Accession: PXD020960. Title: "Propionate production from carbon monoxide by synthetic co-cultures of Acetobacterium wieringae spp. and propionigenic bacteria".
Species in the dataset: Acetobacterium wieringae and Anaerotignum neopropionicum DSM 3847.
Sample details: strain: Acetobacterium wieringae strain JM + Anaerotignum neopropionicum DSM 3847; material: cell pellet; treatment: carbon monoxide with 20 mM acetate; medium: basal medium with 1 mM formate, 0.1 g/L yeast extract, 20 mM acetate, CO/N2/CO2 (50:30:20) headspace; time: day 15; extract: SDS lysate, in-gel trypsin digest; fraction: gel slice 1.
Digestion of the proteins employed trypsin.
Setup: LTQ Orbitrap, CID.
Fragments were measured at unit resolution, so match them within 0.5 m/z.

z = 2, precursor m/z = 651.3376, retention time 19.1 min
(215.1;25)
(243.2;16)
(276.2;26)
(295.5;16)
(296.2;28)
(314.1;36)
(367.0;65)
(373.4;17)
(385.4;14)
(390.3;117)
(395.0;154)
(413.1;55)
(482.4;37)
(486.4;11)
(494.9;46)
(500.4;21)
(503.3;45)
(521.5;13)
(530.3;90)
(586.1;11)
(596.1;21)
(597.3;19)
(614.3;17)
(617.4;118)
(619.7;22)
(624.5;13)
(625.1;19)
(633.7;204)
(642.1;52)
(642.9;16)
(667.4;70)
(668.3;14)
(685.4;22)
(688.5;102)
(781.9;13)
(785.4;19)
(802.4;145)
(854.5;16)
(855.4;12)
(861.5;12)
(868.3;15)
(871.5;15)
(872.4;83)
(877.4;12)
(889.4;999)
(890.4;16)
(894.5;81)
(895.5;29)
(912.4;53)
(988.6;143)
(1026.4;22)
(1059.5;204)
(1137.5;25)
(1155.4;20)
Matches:
1. EIAVSNANLNEK | confident, 99%
Chemical formula: C54H92N16O21
Monoisotopic mass: 1300.6623 Da
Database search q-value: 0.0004
From protein: Copper amine oxidase-like N-terminal domain-containing protein (CLNEO_22080, A0A136WCP2)
Residues: 252-263
Organism: Anaerotignum neopropionicum
Measured neutral mass: 1300.661 Da
Order not shown by the fragments: E1-I2
Fragment annotation:
889.4 y(8)
1059.5 y(10)
395.0 b(4)-H2O
802.4 y(7)
988.6 y(9)
617.4 y(5)
390.3 y(3)
688.5 y(6)
530.3 y(10)++
872.4 y(8)-NH3
894.5 b(9)-H2O
667.4 b(7)-H2O
413.1 b(4)
912.4 b(9)
494.9 y(9)++
503.3 y(4)
482.4 b(5)-H2O
314.1 b(3)
296.2 b(3)-H2O
276.2 y(2)
215.1 a(2)
1137.5 b(11)-H2O
685.4 b(7)
1026.4 b(10)
500.4 b(5)
596.1 b(6)-H2O
1155.4 b(11)
890.4 y(8) M+1